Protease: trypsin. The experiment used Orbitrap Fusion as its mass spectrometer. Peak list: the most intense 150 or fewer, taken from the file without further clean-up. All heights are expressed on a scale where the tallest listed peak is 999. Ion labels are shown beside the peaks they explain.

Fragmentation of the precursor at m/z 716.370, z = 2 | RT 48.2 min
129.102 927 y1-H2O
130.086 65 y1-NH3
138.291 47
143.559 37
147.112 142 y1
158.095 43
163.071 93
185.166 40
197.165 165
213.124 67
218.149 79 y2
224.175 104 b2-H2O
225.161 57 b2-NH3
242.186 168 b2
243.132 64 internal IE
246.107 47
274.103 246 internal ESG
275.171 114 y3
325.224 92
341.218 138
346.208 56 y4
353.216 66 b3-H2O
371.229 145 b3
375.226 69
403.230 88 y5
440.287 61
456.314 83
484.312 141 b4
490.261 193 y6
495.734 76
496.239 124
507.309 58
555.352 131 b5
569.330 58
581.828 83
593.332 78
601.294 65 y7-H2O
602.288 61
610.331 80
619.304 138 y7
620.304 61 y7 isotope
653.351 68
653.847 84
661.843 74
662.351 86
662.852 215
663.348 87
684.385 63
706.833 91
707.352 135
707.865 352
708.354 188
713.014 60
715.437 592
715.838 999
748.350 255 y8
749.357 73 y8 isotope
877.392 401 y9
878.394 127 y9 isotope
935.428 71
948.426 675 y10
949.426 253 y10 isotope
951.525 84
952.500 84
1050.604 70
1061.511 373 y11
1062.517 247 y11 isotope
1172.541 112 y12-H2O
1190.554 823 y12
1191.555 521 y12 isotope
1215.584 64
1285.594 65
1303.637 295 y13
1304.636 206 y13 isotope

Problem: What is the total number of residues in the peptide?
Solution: Number of residues: 14.

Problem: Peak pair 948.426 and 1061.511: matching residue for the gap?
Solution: A residue mass of 113.084, that of leucine or isoleucine (L/I), matches the observed gap of 113.085.

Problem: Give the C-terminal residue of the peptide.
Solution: Lysine (K)

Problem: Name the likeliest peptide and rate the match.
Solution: KIELAEEESGAGAK
Confidence in the match: 99%
Other contenders: none in contention

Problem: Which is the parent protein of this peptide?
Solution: S1 RNA-binding domain-containing protein (ABID13_001865, A0A3E2VE16, Enterocloster citroniae), residues 55 to 68.

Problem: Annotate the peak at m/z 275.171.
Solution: m/z 275.171 is identified as y3, representing the last 3 residues (GAK), charge 1+.

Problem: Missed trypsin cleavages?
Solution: 1; cleavage was missed after K1.